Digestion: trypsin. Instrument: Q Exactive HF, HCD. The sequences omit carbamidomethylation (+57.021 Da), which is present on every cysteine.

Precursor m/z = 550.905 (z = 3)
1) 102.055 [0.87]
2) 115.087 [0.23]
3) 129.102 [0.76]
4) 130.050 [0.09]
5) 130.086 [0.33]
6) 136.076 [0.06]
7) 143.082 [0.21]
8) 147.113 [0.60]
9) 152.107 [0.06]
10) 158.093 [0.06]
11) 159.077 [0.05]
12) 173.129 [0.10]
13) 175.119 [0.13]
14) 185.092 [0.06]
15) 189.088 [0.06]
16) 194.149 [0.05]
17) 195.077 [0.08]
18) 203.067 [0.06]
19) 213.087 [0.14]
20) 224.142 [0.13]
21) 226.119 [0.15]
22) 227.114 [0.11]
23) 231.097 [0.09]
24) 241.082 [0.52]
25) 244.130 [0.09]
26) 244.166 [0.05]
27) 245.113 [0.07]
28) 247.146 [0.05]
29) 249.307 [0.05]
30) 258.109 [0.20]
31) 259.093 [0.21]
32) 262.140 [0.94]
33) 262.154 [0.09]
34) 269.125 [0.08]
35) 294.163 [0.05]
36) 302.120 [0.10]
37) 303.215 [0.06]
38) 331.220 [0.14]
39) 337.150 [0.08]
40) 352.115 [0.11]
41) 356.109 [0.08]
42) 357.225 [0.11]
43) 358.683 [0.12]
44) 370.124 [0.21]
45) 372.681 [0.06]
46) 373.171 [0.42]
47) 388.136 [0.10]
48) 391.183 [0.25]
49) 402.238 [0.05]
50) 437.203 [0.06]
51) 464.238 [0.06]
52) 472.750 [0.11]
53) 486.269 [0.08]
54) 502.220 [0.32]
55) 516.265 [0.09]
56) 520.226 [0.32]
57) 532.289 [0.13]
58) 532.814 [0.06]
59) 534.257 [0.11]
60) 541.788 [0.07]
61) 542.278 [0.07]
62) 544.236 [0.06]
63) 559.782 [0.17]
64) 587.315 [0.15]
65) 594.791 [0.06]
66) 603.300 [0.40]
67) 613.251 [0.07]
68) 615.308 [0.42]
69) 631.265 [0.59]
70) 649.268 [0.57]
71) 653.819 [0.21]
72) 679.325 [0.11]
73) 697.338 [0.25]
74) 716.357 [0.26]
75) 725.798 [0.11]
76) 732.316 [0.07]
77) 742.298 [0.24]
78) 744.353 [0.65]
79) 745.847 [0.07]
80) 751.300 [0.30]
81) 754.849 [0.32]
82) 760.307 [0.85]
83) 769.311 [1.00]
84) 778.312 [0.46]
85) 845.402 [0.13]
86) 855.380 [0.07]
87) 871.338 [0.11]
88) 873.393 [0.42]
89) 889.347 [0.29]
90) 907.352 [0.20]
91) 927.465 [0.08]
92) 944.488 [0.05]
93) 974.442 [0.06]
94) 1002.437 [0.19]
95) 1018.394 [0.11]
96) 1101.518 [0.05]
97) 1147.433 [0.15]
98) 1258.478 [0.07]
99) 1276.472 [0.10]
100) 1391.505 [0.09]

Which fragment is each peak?
147.113 [y1], 262.140 [y2], 391.183 [y3], 520.226 [y4], 649.268 [y5], 778.312 [y6], 907.352 [y7], 725.798 [y11++], 769.311 [y12++], 357.225 [b3], 486.269 [b4], 615.308 [b5], 744.353 [b6], 372.681 [b6++], 873.393 [b7], 437.203 [b7++], 1002.437 [b8], 129.102 [y1-H2O], 130.086 [y1-NH3], 244.130 [y2-H2O], 245.113 [y2-NH3], 373.171 [y3-H2O], 502.220 [y4-H2O], 760.307 [y6-H2O], 889.347 [y7-H2O], 1018.394 [y8-H2O], 1147.433 [y9-H2O], 1276.472 [y10-H2O], 855.380 [b7-H2O], 173.129 [a2], 587.315 [a5], 716.357 [a6], 845.402 [a7], 974.442 [a8], 231.097 [internal EE-CO], 241.082 [internal EE-H2O], 259.093 [internal EE], 370.124 [internal EEE-H2O], 388.136 [internal EEE], 544.236 [internal REEE], 102.055 [imm E]

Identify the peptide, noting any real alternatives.
ISREEEEEEEEDK
Probability: 99%
Other contenders: -

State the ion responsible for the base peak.
The identity of the m/z 769.311 peak is y12++: the last 12 residues (SREEEEEEEEDK), charge 2+.

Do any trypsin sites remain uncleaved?
1, located after R3.

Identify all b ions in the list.
b3, b4, b5, b6, b7 and b8.